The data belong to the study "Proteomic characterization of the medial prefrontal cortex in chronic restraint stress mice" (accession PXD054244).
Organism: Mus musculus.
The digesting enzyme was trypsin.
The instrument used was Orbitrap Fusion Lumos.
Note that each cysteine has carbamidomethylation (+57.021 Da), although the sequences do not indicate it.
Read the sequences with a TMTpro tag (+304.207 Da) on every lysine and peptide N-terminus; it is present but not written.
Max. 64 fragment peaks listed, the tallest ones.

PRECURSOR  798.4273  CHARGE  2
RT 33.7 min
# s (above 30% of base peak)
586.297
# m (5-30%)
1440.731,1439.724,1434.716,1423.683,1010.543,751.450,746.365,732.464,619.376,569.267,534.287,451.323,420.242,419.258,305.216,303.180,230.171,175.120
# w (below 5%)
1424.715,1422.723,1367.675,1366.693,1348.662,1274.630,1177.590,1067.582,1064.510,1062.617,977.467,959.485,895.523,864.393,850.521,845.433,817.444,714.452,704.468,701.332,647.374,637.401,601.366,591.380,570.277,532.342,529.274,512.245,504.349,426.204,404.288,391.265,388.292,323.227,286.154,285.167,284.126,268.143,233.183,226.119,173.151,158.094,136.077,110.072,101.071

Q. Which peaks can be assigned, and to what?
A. 175.120 is y1 +R, 303.180 is y2 +Q, 529.274 is y4 +PE, 586.297 is y5 +G, 701.332 is y6 +D, 864.393 is y7 +Y, 977.467 is y8 +I, 1064.510 is y9 +S, 1177.590 is y10 +L, 419.258 is b1 +N, 532.342 is b2 +L, 619.376 is b3 +S, 732.464 is b4 +I, 895.523 is b5 +Y, 1010.543 is b6 +D, 1067.582 is b7 +G, 158.094 is y1-NH3, 285.167 is y2-H2O, 286.154 is y2-NH3, 512.245 is y4-NH3, 569.267 is y5-NH3, 601.366 is b3-H2O, 714.452 is b4-H2O, 391.265 is a1, 504.349 is a2, 591.380 is a3, 704.468 is a4, 284.126 is GPE internal, 101.071 is imm Q, 136.077 is imm Y, 305.216 is whole tag

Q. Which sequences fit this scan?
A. NLSIYDGPEQR
Reliability: 0.99

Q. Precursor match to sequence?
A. The calculated m/z is 798.4211, so the error is +7.8 ppm.

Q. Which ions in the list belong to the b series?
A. b1, b2, b3, b4, b5, b6 and b7.

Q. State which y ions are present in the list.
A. y1, y2, y4, y5, y6, y7, y8, y9 and y10.